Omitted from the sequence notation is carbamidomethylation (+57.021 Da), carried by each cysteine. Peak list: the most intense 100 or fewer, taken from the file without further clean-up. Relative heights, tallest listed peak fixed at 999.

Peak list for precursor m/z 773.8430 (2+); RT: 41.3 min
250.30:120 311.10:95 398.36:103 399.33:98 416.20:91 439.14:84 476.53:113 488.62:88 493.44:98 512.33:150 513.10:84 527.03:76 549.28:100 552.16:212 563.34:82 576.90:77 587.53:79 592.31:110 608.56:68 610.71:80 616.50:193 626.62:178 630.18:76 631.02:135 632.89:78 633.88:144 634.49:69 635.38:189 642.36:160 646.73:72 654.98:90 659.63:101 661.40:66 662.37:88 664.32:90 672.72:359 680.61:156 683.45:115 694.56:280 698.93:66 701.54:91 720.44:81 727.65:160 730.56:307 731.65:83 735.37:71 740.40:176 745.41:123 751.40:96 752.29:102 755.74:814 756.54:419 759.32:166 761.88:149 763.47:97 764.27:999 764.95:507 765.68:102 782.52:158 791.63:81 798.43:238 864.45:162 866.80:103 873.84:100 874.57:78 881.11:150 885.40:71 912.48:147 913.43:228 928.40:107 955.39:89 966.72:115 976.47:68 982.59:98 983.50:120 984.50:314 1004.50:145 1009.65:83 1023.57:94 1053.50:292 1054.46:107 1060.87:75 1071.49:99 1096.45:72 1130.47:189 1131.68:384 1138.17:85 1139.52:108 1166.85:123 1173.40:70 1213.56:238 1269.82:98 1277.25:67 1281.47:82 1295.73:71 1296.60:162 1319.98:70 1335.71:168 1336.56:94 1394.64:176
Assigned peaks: b5 416.20, b6 563.34, y11++ 631.02, b7 634.49, y6 683.45, y14++ 730.56, p-H2O++ 764.95, y7 798.43, b9 864.45, y8 913.43, y9 984.50, y10 1131.68, b13 1295.73, b14 1394.64
Putative IDs:
- SAAGEFADDPCSSVK[+6.0201], near certain, 99%
Chemical formula: C57[13C]6H97N17O26S | Calculated monoisotopic mass: 1545.6713 Da | Error: +0.1 ppm | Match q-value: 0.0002 | Organism: Mus musculus | Order not shown by the fragments: A2-G4, P10-S13

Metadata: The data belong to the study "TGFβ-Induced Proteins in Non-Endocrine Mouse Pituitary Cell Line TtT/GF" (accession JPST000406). Origin (species): Mus musculus. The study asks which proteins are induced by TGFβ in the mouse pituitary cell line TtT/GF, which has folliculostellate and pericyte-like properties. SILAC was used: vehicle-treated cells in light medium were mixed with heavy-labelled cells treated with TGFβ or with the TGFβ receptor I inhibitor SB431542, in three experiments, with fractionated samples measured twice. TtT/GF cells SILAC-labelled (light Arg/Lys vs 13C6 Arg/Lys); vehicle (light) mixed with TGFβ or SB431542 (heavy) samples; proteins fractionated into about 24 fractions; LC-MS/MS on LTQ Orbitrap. Recorded for this sample: strain: TtT/GF; material: cultured cells; silac mix: vehicle (light) and SB431542 TGFβ receptor I inhibitor (heavy); fraction: fraction 3. The sample was digested using trypsin. Instrument of acquisition: LTQ Orbitrap. Fragment m/z values are accurate only to about 0.5.